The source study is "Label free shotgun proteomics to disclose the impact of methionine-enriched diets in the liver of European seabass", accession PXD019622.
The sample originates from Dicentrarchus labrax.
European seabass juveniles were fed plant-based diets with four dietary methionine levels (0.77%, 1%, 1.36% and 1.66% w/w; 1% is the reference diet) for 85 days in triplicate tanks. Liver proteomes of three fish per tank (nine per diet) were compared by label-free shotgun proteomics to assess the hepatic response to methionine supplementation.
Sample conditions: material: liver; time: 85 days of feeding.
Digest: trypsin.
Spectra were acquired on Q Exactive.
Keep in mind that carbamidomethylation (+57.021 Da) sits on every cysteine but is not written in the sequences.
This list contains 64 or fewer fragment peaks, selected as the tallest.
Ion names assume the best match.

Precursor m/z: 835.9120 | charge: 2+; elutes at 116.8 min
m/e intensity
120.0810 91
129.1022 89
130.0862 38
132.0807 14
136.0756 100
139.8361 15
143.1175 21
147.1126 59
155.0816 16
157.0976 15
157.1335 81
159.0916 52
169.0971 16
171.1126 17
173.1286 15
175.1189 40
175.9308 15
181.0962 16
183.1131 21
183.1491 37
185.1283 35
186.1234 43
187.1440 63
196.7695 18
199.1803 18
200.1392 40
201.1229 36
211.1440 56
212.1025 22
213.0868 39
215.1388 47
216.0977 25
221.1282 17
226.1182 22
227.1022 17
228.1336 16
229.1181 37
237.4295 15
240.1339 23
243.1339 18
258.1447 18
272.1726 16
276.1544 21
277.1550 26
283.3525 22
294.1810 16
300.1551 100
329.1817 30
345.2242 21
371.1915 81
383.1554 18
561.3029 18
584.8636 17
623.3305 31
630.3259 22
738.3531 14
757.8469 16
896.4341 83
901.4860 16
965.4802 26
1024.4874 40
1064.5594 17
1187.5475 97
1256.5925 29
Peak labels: 175.1189 (y1), 345.2242 (y3), 623.3305 (y5), 738.3531 (y6), 896.4341 (y8), 1024.4874 (y9), 1187.5475 (y10), 185.1283 (b2), 300.1551 (b3), 371.1915 (b4), 157.1335 (a2), 120.0810 (imm F), 136.0756 (imm Y)
Sequence: AIDAIYQGTDFMGIR (0.99)
Elemental formula: C74H115N19O23S
Theoretical neutral mass: 1669.8134 Da
Intensity explained: 37%
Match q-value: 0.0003
Measured neutral mass: 1669.809 Da
Residues whose order the peaks leave open: A1-I2, G8-T9, F11-M12, G13-I14